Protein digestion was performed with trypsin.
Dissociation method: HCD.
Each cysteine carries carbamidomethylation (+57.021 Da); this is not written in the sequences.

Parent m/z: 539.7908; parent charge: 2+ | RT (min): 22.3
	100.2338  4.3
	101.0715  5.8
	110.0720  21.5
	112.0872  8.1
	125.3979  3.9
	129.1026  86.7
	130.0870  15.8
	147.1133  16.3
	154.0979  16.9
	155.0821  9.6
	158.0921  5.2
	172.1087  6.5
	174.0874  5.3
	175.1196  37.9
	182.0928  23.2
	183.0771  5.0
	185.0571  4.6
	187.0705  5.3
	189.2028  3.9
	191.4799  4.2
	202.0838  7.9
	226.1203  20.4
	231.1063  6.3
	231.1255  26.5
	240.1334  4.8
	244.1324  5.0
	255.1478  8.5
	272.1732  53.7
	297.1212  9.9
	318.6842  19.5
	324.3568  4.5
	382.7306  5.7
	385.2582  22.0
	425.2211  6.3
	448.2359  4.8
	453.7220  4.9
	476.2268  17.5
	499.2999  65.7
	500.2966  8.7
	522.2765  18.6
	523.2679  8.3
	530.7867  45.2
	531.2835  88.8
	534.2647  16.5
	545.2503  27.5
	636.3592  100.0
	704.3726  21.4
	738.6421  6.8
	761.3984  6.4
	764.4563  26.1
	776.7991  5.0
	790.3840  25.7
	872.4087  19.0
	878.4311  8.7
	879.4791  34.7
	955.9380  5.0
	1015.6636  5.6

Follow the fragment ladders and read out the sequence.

Neutral mass 1077.567 Da (precursor m/z 539.7908, 2+).

Here is the y series, read from the C-terminus and starting from water plus a proton (19.018):
y1 175.1196: +156.1018 = R
y2 272.1732: +97.0536 = P
y3 385.2582: +113.0850 = L/I
y4 499.2999: +114.0417 = N
y5 636.3592: +137.0593 = H
y6 764.4563: +128.0971 = K
y7 879.4791: +115.0228 = D
From the last y ion to the whole peptide (MH+): 199.10 = maybe A + Q; order not shown

So far the sequence reads [gap 199.10]DKHNLPR, with masses in place of the unread parts. L stands for leucine or isoleucine, which have the same mass.

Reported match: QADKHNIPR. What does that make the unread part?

QA weighs 199.096, for the gap of 199.10.
Its calculated mass is 1077.568 Da, and the precursor gives 1077.567.

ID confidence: 99%
Labelled peaks:
ion	m/z
a1+	101.07
immonium H	110.07
immonium R-NH3	112.09
y1-NH3+	158.09
a2+	172.11
y1+	175.12
b2-H2O+	182.09
b2-NH3+	183.08
internal AD	187.07
internal DK	244.13
y2-NH3+	255.15
y2+	272.17
b3-H2O+	297.12
y5++	318.68
y6++	382.73
y3+	385.26
y4+	499.30
precursor-H2O++	530.79
precursor-NH3++	531.28
y5+	636.36
y6+	764.46
b7-NH3+	790.38
y7+	879.48